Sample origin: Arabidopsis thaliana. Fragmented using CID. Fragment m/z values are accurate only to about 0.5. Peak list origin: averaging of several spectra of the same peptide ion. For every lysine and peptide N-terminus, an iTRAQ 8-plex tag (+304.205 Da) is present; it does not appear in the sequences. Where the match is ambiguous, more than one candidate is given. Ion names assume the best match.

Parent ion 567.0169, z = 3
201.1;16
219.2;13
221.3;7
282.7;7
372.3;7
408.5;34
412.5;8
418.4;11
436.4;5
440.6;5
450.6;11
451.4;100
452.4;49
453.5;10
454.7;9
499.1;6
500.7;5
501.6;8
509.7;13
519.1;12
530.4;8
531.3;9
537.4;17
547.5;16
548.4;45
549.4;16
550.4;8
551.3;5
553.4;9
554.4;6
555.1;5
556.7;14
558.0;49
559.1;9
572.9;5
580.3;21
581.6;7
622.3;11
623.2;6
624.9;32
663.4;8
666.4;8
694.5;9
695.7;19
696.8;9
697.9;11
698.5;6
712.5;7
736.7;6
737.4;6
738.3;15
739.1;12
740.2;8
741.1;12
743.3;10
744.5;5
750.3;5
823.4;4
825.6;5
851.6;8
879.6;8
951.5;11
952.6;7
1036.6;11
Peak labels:
- 451.4: y1 +K
- 663.4: y3 +VI
- 553.4: b2 +FT
- 666.4: b3 +L
- 851.6: b5 +GQ
- 1036.6: b7 +GQ
- 519.1: b7(2+)
- 547.5: y2-17
Sequences that fit:
1) FTLGQGQVIK | very high, 99%
Modifications: only the fixed ones
Calculated mass: 1698.0290 Da
Share of listed intensity explained: 20%
From protein: Peptidyl-prolyl cis-trans isomerase FKBP62 (FKBP62, Q38931)